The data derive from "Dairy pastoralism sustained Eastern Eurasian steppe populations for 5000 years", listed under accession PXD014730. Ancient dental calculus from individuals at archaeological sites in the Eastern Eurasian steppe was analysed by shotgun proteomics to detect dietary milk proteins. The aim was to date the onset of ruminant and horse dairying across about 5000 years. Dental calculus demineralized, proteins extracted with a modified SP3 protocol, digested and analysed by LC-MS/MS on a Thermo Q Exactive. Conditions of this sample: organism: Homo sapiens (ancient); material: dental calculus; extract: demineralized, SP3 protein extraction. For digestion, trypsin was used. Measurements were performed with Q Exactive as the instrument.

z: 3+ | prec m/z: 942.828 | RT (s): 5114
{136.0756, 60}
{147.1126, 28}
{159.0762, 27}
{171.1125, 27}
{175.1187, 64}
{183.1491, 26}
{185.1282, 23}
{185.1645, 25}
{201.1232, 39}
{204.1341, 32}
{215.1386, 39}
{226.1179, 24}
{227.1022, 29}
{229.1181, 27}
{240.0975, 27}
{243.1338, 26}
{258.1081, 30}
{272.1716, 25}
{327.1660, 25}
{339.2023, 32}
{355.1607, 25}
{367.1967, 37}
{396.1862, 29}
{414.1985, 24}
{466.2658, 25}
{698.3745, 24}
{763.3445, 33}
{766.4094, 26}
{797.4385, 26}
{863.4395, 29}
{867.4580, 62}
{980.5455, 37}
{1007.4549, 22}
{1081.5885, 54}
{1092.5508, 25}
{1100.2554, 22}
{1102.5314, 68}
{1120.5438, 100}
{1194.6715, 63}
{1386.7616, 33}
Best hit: EQPFYRDAIPTQSVLTITSNVVYGK, secure
Modifications: none
Elemental formula: C128H200N32O40
Matched intensity: 61%
Backbone bonds with an ion: 13 of 24
Residues whose order the peaks leave open: E1-Q2, F4-A8, P10-V14, S19-V21
Fragment ions: 1120.5438 (b9), 1102.5314 (b9-H2O), 1194.6715 (y11), 867.4580 (y8), 136.0756 (immonium Y), 1081.5885 (y10), 215.1386 (int. LT), 367.1967 (y3), 980.5455 (y9), 204.1341 (y2), 258.1081 (b2), 147.1126 (y1), 240.0975 (b2-H2O), 766.4094 (y7), 1092.5508 (a9), 355.1607 (b3), 466.2658 (y4), 327.1660 (a3), 226.1179 (int. QP), 414.1985 (int. PTQS), 185.1282 (int. AI), 1007.4549 (b8)